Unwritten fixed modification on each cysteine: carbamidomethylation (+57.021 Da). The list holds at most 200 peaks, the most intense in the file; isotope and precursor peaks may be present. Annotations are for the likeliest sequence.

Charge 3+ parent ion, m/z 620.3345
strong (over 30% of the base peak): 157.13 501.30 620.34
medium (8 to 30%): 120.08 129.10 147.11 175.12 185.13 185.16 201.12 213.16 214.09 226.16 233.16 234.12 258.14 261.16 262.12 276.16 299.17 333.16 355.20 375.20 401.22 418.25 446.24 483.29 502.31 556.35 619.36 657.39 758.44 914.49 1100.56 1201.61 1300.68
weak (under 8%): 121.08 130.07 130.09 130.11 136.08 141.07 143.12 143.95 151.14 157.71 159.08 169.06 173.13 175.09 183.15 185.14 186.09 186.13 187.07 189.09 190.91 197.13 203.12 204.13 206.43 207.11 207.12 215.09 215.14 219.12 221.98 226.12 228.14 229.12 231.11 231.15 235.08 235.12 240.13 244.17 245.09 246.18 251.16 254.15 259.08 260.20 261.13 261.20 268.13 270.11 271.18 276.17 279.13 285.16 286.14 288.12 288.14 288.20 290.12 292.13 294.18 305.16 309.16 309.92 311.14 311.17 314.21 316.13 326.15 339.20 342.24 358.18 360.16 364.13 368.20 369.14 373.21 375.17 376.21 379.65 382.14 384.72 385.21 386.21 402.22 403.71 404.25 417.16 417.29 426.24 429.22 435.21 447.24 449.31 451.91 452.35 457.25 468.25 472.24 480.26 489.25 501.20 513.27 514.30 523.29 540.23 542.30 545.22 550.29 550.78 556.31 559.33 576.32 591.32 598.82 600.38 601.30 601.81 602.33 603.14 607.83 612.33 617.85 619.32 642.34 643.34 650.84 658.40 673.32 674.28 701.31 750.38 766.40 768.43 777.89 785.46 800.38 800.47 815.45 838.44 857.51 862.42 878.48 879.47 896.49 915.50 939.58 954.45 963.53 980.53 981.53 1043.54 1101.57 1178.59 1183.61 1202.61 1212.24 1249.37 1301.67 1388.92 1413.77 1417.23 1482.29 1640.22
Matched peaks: y1 +K 147.11; y2 +E 276.16; y3 +K 404.25; y4 +P 501.30; y4^2+ 251.16; y5 +V 600.38; y6 +G 657.39; y7 +Q 785.46; y8 +E 914.49; y9 +E 1043.54; y10 +G 1100.56; y10^2+ 550.78; y11 +T 1201.61; y11^2+ 601.30; y12 +V 1300.68; y12^2+ 650.84; y13 +I 1413.77; b2 +LA 185.13; b3 +N 299.17; b4 +F 446.24; b5 +I 559.33; y1-18 129.10; y1-17 130.09; y2-18 258.14; y4-18 483.29; y7-17 768.43; y7-17^2+ 384.72; y9-18^2+ 513.27; b4-17 429.22; b5-17 542.30; a2 157.13; a3 271.18; a4 418.25; internal-TG-18 141.07; internal-TG 159.08; internal-GE-18 169.06; internal-VT-28 173.13; internal-IV-28 185.16; internal-AN 186.09; internal-GE 187.07; internal-VP 197.13; internal-VT 201.12; internal-IV 213.16; internal-PK 226.16; internal-FI-28 233.16; internal-NF-28 234.12; internal-GVP 254.15; internal-FI 261.16; internal-NF 262.12; internal-TGE-18 270.11; internal-QGV 285.16; internal-TGE 288.12; internal-IVT 314.21; internal-ANF 333.16; internal-PKE 355.20; internal-NFI 375.20; internal-TGEE 417.16; imm. F 120.08; imm. F isotope 121.08; y1-18 isotope 130.11; internal-NFI isotope 376.21; b4 isotope 447.24; y4 isotope 502.31; y11^2+ isotope 601.81; y6 isotope 658.40; y8 isotope 915.50; y10 isotope 1101.57; y11 isotope 1202.61; y12 isotope 1301.67
Best hit: LANFIVTGEEQGVPKEK (99%)
Elemental formula: C83H135N21O27
Calculated mass: 1857.9836 Da
Precursor mass error: -1.1 ppm
Share of listed intensity explained: 63%
Cleavages seen: 15 of 16
From protein: Methylmalonyl-CoA mutase, mitochondrial (MMUT, P22033)
Protein positions: 196-212
Protein's organism: Homo sapiens

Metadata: Organism of origin: Homo sapiens. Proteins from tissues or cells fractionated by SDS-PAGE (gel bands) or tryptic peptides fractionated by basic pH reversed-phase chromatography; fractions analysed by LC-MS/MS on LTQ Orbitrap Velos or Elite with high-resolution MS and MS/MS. Recorded for this sample: clinical group: histologically normal; time: fetal; material: liver; extract: basic reversed-phase peptide fractionation; method: basic reversed-phase fractionation, LTQ Orbitrap Elite; fraction: 20. The fragments were produced by HCD.